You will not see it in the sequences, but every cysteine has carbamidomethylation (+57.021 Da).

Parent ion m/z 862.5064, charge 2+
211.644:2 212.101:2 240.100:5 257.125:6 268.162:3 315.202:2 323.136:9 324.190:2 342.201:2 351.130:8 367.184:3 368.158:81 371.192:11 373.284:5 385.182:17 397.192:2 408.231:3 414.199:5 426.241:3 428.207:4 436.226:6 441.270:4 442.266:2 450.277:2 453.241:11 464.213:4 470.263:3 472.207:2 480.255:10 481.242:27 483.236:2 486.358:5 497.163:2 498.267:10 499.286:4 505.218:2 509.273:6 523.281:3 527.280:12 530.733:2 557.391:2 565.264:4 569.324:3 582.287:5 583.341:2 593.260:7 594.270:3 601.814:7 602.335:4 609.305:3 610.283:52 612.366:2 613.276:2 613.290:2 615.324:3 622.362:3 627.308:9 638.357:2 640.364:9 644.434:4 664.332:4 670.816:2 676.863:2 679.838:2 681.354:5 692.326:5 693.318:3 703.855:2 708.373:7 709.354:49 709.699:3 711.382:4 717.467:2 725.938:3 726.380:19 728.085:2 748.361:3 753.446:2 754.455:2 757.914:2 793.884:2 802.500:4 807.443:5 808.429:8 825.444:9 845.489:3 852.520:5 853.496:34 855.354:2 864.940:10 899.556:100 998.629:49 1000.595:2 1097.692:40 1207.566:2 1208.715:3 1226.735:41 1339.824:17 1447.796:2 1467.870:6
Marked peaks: none
Top hit: no reliable match
Neutral mass: 1722.998 Da

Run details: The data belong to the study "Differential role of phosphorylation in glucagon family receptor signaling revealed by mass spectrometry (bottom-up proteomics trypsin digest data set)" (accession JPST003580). Origin (species): Homo sapiens. Cleavage enzyme: trypsin.